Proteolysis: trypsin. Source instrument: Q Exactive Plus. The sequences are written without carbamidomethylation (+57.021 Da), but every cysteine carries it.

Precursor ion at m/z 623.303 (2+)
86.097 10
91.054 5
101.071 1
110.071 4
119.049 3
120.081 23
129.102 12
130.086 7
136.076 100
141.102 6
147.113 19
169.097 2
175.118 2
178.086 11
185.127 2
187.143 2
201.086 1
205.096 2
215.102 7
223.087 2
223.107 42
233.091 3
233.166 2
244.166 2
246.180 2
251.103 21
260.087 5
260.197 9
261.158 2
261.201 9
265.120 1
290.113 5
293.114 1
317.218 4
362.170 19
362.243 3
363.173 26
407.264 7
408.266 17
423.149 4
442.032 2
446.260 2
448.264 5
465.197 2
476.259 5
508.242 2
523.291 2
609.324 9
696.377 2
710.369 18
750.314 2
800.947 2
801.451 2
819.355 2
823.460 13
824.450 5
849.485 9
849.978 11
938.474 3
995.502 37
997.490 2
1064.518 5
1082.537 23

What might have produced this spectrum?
{"YSGDLTYEAVK": 0.99}

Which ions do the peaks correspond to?
136.076 Imm-Y, 223.107 a2+, 995.502 y9+, 1082.537 y10+, 251.103 b2+, 147.113 y1+, 710.369 y6+, 823.460 y7+, 129.102 y1-H2O+, 86.097 Imm-L/I, 609.324 y5+, 130.086 y1-NH3+, 260.087 internal SGD, 290.113 b3-H2O+, 1064.518 y10-H2O+, 317.218 y3+, 423.149 b4+, 938.474 y8+, 233.091 b2-H2O+, 246.180 y2+, 446.260 y4+, 465.197 internal TYEA, 293.114 internal YE, 265.120 internal TY, 201.086 internal EA